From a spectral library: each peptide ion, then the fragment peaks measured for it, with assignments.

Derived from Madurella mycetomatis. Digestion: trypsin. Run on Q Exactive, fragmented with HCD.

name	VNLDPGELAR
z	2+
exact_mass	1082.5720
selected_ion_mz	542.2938
1. 642.357 = 999 y6
2. 214.119 = 189 b2
3. 175.119 = 166 y1
4. 630.332 = 158
5. 177.102 = 140
6. 284.124 = 123 internal-PGE
7. 244.166 = 114
8. 743.420 = 109
9. 169.097 = 100
10. 531.262 = 97
11. 229.118 = 93
12. 173.129 = 93
13. 197.092 = 88 b2-NH3
14. 625.333 = 82 y6-NH3
15. 545.302 = 75 y5
16. 242.150 = 74
17. 228.134 = 69
18. 359.241 = 68 y3
19. 355.234 = 66
20. 205.097 = 66
21. 214.155 = 61
22. 183.113 = 61
23. 282.181 = 60
24. 397.208 = 59 internal-PGEL
25. 680.296 = 59
26. 201.124 = 59
27. 200.140 = 55
28. 224.140 = 53
29. 157.134 = 51
30. 665.253 = 51
31. 183.150 = 50
32. 187.108 = 49
33. 856.502 = 47
34. 185.165 = 47
35. 784.402 = 46
36. 342.206 = 45
37. 147.113 = 44
38. 321.682 = 44 y6++
39. 292.139 = 43
40. 338.207 = 43
41. 468.247 = 43 internal-PGELA
42. 197.129 = 43
43. 278.154 = 41
44. 158.093 = 40 y1-NH3
45. 337.223 = 40
46. 155.082 = 38
47. 864.496 = 38
48. 343.162 = 35 internal-NLD
49. 235.107 = 35
50. 971.536 = 35
51. 229.155 = 34
52. 793.371 = 34
53. 186.124 = 34 a2
54. 213.160 = 34
55. 215.140 = 33
56. 191.117 = 32
57. 199.181 = 31
58. 880.421 = 31
59. 757.378 = 31 y7
60. 245.077 = 31
61. 708.418 = 30
62. 187.145 = 30
63. 405.225 = 29
64. 705.410 = 29
Probability: 99%

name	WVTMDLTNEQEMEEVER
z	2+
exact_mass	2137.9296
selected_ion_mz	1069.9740
1. 258.159 = 999 a2
2. 1393.599 = 768 y11
3. 1049.455 = 525 y8
4. 1292.542 = 516 y10
5. 1394.578 = 516
6. 286.155 = 498 b2
7. 348.122 = 472 internal-TMD
8. 241.134 = 468
9. 159.092 = 443 W immonium
10. 1854.795 = 415 y15 iso1
11. 1621.710 = 414 y13
12. 175.119 = 390 y1
13. 1178.501 = 376 y9
14. 792.360 = 372 y6
15. 1507.670 = 345
16. 1853.796 = 294 y15
17. 1752.774 = 287
18. 532.273 = 281 y4
19. 403.230 = 274 y3
20. 387.203 = 260 b3
21. 1506.691 = 249 y12
22. 1032.434 = 231 y8-NH3
23. 187.087 = 229
24. 213.138 = 205
25. 1471.179 = 180
26. 201.123 = 175 internal-VT
27. 921.399 = 173 y7
28. 654.905 = 171
29. 903.384 = 169 y7-H2O
30. 943.902 = 162
31. 600.699 = 161
32. 572.971 = 153
33. 369.191 = 143 b3-H2O
34. 212.103 = 142
35. 515.313 = 141
36. 449.479 = 132
37. 205.100 = 132
38. 313.881 = 129
39. 286.766 = 126
40. 323.840 = 123
41. 157.098 = 123
42. 156.650 = 89
Probability: 99%

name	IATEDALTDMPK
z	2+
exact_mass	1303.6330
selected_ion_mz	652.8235
1. 244.165 = 999 y2
2. 185.128 = 494 b2
3. 157.134 = 473 a2
4. 890.426 = 406 y8
5. 591.281 = 402 y5
6. 203.103 = 333 internal-TE-CO
7. 775.399 = 286 y7
8. 375.205 = 284 y3
9. 231.096 = 259 internal-TE
10. 704.365 = 244 y6
11. 147.113 = 227 y1
12. 417.162 = 219 internal-ATED
13. 346.123 = 204 internal-TED
14. 512.237 = 184 b5-H2O
15. 1120.520 = 182 y10
16. 173.092 = 163 internal-AT
17. 226.155 = 162 y2-H2O
18. 383.190 = 151
19. 187.071 = 148 internal-DA
20. 490.233 = 137 y4
21. 401.202 = 132 internal-DALT
22. 399.152 = 130
23. 330.167 = 122 internal-LTD
24. 470.188 = 121
25. 185.092 = 120
26. 1191.551 = 117 y11
27. 530.244 = 116 b5
28. 300.155 = 112 internal-DAL
29. 260.196 = 111
30. 312.155 = 103 internal-LTD-H2O
31. 328.112 = 96 internal-TED-H2O
32. 244.129 = 95
33. 159.076 = 92 internal-DA-CO
34. 516.231 = 92
35. 1019.476 = 92 y9
36. 934.459 = 92
37. 185.055 = 89
38. 316.115 = 86 internal-EDA
39. 213.086 = 86 internal-TE-H2O
40. 141.065 = 85
41. 277.119 = 84
42. 326.171 = 84
43. 175.119 = 83
44. 199.107 = 83
45. 494.225 = 82
46. 284.124 = 82
47. 356.108 = 80
48. 268.165 = 79 b3-H2O
49. 799.346 = 78
50. 286.175 = 76 b3
51. 217.081 = 76 internal-TD
52. 302.101 = 76
53. 728.305 = 75
54. 547.312 = 75
55. 244.189 = 75
56. 215.138 = 74 internal-LT
57. 746.320 = 71
58. 140.070 = 70
59. 1173.552 = 70 y11-H2O
60. 484.235 = 67
61. 201.123 = 66
62. 427.147 = 65
63. 229.119 = 65
64. 226.119 = 63
Probability: 99%